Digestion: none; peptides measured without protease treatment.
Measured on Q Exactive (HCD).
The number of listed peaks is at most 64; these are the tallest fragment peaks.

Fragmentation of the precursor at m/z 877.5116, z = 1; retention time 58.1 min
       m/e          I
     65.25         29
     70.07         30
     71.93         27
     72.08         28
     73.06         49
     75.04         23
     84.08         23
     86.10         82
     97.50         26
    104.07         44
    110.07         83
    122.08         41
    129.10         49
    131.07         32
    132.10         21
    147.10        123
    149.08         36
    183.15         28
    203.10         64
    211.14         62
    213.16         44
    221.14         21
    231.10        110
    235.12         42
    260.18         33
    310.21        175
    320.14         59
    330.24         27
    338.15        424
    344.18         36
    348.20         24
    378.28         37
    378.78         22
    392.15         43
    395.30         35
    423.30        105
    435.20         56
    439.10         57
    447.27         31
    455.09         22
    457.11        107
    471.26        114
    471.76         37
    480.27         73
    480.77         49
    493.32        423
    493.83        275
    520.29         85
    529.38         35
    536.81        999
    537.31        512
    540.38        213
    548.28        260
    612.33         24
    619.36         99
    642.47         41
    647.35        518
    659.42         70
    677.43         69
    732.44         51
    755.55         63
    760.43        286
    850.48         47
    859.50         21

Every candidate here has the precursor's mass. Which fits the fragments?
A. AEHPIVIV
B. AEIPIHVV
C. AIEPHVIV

Candidate A. Matches among the b and y ions: 8 for A, 2 for B and 4 for C.

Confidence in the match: 0.99
Interpreted peaks: y3 (330.24), y5 (540.38), y6 (677.43), b3 (338.15), b4 (435.20), b5 (548.28), b6 (647.35), b7 (760.43), y2-H2O (213.16), a5 (520.29), a6 (619.36), a7 (732.44), precursor-H2O (859.50), internal-PIV (310.21), internal-HPI (348.20), internal-PIVI (423.30), internal-HPIV (447.27), P immonium (70.07), V immonium (72.08), L/I immonium (86.10), H immonium (110.07)